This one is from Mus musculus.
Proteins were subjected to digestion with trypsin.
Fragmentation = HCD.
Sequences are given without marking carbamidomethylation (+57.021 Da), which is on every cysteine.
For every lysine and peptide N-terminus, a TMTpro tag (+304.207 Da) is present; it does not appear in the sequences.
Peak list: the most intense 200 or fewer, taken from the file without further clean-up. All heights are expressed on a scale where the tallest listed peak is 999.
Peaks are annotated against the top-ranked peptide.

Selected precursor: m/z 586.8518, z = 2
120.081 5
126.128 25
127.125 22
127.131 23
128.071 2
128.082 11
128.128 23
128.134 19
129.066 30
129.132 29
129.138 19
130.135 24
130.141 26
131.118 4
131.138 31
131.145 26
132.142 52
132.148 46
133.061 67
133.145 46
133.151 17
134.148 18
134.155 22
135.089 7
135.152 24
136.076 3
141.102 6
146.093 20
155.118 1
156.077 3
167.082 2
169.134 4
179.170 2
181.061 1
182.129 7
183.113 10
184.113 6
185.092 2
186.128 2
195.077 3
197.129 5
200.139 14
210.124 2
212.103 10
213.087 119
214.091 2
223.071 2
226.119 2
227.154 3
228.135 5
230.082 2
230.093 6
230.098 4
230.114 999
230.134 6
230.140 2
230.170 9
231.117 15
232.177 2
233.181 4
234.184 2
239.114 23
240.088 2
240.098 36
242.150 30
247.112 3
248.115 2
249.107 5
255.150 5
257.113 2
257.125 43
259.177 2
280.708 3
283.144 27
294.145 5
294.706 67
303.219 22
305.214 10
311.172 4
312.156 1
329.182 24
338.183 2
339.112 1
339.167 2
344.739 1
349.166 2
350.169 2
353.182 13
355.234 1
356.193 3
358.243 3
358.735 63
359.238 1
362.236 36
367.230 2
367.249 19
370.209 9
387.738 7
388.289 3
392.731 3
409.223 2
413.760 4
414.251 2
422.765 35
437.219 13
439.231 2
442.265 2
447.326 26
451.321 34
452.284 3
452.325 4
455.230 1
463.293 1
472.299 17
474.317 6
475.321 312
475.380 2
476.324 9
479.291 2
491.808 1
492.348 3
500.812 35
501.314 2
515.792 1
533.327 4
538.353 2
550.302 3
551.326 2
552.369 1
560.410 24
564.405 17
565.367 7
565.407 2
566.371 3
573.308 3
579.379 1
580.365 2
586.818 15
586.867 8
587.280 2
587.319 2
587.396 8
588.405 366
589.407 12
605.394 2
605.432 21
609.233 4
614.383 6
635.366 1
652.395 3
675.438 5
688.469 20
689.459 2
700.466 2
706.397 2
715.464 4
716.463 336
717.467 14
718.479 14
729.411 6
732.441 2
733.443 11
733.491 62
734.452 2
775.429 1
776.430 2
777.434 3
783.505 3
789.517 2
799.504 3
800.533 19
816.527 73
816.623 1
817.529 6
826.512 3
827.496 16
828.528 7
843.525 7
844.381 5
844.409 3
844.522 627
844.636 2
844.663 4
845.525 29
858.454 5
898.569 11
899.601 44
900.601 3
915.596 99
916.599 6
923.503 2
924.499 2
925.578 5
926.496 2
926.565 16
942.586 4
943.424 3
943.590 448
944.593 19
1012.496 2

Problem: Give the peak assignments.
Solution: reporter ion (126.13) | reporter ion (127.13) | reporter ion (127.13) | reporter ion (128.13) | reporter ion (128.13) | reporter ion (129.13) | reporter ion (129.14) | reporter ion (130.14) | reporter ion (130.14) | reporter ion (131.14) | reporter ion (131.15) | reporter ion (132.14) | reporter ion (132.15) | reporter ion (133.15) | reporter ion (133.15) | reporter ion (134.15) | reporter ion (134.16) | reporter ion (135.15) | internal VP-CO (169.13) | internal VP (197.13) | internal QV-CO (200.14) | y2-H2O (212.10) | y2-NH3 (213.09) | y2-NH3 M+1 (214.09) | internal QV (228.14) | y2 (230.11) | internal LQ (242.15) | internal QQ (257.13) | whole tag (305.21) | y3-H2O (311.17) | y3-NH3 (312.16) | y3 (329.18) | internal LLQ (355.23) | internal QQV (356.19) | b1 (362.24) | internal LQQ (370.21) | y4-H2O (439.23) | a2 (447.33) | b2 (475.32) | b2 M+1 (476.32) | a3 (560.41) | a4 (688.47) | b4 (716.46) | b4 M+1 (717.47) | a5 (816.53) | a5 M+1 (817.53) | b5-H2O (826.51) | b5-NH3 (827.50) | b5 (844.52) | b5 M+1 (845.53) | a6 (915.60) | a6 M+1 (916.60) | b6-H2O (925.58) | b6-NH3 (926.57) | b6 (943.59) | b6 M+1 (944.59)

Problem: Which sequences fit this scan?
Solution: GLLQQVPN, 99%

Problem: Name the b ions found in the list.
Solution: b1, b2, b4, b5 and b6.

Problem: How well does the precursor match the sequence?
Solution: The computed m/z is 586.8516; the error is therefore +0.4 ppm.